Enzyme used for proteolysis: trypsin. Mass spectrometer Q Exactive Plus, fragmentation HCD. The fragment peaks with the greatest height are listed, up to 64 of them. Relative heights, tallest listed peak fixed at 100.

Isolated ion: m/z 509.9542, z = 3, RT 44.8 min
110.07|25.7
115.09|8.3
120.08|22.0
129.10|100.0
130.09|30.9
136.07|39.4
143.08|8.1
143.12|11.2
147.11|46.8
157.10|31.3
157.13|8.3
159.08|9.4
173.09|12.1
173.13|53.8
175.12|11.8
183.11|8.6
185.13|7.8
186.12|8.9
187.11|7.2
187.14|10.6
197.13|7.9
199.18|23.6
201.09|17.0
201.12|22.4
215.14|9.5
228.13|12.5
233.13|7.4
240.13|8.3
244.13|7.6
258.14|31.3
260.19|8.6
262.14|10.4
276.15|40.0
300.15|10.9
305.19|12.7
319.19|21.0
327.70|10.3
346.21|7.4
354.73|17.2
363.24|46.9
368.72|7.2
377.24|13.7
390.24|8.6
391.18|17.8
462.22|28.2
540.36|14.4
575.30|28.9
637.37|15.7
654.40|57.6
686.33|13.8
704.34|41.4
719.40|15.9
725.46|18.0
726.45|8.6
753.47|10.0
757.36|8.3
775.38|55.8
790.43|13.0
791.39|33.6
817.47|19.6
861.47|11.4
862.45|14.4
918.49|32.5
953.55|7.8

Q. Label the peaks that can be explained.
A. 147.11 is y1+ +K | 276.15 is y2+ +E | 391.18 is y3+ +D | 462.22 is y4+ +A | 575.30 is y5+ +L | 704.34 is y6+ +E | 775.38 is y7+ +A | 540.36 is b5+ | 654.40 is b6+ +N | 327.70 is b6++ | 753.47 is b7+ +V | 377.24 is b7++ | 953.55 is b9+ +AE | 129.10 is y1-H2O+ | 130.09 is y1-NH3+ | 258.14 is y2-H2O+ | 686.33 is y6-H2O+ | 637.37 is b6-NH3+ | 319.19 is b6-NH3++ | 368.72 is b7-NH3++ | 300.15 is VAE internal

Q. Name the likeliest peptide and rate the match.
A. KRIAANVAELADEK, 0.99

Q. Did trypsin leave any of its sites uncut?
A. The sequence shows 2: after K1 and R2.